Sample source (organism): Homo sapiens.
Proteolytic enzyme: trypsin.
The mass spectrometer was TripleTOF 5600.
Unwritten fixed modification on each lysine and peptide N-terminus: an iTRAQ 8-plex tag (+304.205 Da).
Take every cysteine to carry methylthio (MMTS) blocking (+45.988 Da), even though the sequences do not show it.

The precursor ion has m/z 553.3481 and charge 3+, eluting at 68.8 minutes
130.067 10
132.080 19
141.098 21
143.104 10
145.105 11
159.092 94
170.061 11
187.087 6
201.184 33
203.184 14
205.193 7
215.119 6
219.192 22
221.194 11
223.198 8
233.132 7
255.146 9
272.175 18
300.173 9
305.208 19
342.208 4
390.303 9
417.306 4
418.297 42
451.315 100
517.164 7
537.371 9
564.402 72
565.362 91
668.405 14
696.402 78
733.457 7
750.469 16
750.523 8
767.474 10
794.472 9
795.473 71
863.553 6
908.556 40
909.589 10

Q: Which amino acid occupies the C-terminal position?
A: Lysine (K).

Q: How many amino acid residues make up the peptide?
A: 8 amino acid residues.

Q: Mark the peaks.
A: {"y1": 451.315, "y2": 564.402, "y3": 750.469, "y4": 863.553, "b1": 418.297, "b2": 565.362, "b3": 696.402, "b4": 795.473, "b5": 908.556, "y3-17": 733.457, "a1": 390.303, "a2": 537.371, "a3": 668.405, "a4": 767.474, "imm(W)": 159.092, "intact tag": 305.208}

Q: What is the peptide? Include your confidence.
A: LFMVLWLK, firm

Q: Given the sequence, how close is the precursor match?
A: m/z calculated: 553.3490. Resulting error: -1.6 ppm.

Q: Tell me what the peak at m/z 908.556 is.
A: Peak m/z 908.556 -> b5: the first 5 residues (LFMVL), charge 1+.

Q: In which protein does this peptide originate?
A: Chloride intracellular channel protein 1 (CLIC1, O00299), residues 30 to 37.

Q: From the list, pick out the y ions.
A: y1, y2, y3 and y4.